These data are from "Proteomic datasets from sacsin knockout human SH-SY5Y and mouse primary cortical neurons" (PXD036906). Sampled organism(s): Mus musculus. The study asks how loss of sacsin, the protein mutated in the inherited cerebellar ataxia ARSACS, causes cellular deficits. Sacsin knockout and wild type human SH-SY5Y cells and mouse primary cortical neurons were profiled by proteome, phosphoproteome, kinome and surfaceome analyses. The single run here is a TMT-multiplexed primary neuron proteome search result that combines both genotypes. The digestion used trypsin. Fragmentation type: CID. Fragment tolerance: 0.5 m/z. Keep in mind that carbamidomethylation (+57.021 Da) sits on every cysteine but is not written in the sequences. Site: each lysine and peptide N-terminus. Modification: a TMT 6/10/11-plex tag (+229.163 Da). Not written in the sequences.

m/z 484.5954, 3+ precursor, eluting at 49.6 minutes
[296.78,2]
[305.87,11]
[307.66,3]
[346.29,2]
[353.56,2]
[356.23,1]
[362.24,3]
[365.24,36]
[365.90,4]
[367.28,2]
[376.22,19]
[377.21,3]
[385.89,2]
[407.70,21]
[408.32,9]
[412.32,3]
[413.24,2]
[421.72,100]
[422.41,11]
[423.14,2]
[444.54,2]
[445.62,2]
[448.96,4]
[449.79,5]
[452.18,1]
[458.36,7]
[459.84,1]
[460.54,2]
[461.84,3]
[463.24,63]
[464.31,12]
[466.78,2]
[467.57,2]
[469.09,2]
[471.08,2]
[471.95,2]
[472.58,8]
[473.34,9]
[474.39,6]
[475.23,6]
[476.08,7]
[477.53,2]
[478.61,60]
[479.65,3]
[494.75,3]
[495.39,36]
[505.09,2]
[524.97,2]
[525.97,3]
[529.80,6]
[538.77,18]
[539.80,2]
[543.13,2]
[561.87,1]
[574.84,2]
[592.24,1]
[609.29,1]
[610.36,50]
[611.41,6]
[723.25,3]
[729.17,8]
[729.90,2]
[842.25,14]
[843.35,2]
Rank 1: HCSDIFSK, 0.99
Elemental formula: C58[13C]8H104N14[15N]2O18S
Neutral mass: 1450.764 Da
Fragment matches: 421.72 = b5++ | 463.24 = y2 | 478.61 = p-H2O+++ | 610.36 = y3 | 365.24 = b4++ | 495.39 = b6++ | 376.22 = y1 | 538.77 = b7++ | 842.25 = b5 | 464.31 = y2 M+1 | 305.87 = y3++ | 729.17 = b4 | 611.41 = y3 M+1 | 377.21 = y1 M+1 | 362.24 = y4++ | 843.35 = b5 M+1 | 367.28 = b1